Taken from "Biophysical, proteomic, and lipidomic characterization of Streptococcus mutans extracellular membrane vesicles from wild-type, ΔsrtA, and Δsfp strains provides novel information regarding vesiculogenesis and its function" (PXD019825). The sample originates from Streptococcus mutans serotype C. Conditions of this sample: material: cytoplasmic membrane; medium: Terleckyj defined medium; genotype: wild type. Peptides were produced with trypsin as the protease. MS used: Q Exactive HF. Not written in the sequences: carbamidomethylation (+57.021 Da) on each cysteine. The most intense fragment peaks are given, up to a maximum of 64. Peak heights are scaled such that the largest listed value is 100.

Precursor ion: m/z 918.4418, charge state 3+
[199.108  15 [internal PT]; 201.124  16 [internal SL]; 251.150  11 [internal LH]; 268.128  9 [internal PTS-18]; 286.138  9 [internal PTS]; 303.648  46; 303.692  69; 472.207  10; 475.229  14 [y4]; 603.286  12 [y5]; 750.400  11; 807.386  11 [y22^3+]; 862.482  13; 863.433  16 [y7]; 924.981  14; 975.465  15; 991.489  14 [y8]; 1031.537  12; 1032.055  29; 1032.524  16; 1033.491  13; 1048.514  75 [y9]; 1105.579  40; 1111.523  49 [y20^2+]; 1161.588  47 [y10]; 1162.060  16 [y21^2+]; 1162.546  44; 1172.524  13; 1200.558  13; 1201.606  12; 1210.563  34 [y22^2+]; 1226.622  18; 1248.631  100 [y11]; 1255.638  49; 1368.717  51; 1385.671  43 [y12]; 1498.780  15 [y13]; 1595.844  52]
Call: GIYPTSAN[Deamidated]FSTDLHSLGQFIQEGNR
Estimated probability: 0.40
Measured neutral mass: 2752.304 Da